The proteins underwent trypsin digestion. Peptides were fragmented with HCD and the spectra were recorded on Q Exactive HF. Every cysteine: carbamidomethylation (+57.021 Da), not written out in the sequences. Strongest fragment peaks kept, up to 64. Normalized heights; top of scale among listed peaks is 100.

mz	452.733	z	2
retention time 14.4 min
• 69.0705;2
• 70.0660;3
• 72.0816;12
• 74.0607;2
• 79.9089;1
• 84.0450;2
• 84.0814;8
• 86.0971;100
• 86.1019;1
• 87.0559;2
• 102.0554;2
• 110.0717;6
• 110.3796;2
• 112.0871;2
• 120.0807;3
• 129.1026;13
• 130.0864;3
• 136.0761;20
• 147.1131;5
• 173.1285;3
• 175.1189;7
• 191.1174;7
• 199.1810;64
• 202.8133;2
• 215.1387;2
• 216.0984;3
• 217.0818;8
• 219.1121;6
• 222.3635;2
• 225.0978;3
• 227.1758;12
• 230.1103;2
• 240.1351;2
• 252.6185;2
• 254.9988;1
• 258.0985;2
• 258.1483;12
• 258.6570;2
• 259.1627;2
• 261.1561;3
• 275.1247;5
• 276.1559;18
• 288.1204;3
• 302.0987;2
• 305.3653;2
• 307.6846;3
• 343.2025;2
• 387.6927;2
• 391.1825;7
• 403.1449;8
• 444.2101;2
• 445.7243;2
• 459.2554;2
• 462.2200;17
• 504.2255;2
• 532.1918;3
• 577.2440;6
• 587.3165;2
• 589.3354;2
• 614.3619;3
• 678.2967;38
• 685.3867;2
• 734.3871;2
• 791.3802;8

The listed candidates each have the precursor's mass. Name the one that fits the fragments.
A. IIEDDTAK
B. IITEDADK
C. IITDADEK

It is C, IITDADEK. Ion types: b and y; matched: 5 for A, 5 for B and 8 for C.

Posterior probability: 90%
Fragment matches: 86.0971 = imm. L/I, 199.1810 = a2, 678.2967 = y6, 276.1559 = y2, 462.2200 = y4, 129.1026 = y1-H2O, 258.1483 = y2-H2O, 227.1758 = b2, 791.3802 = y7, 84.0814 = imm. K-NH3, 403.1449 = int. TDAD, 217.0818 = int. TD, 391.1825 = y3, 577.2440 = y5, 147.1131 = y1, 130.0864 = y1-NH3, 288.1204 = int. TDA, 84.0450 = imm. E-H2O, 102.0554 = imm. E, 444.2101 = y4-H2O, 74.0607 = imm. T, 302.0987 = int. DAD, 215.1387 = int. IT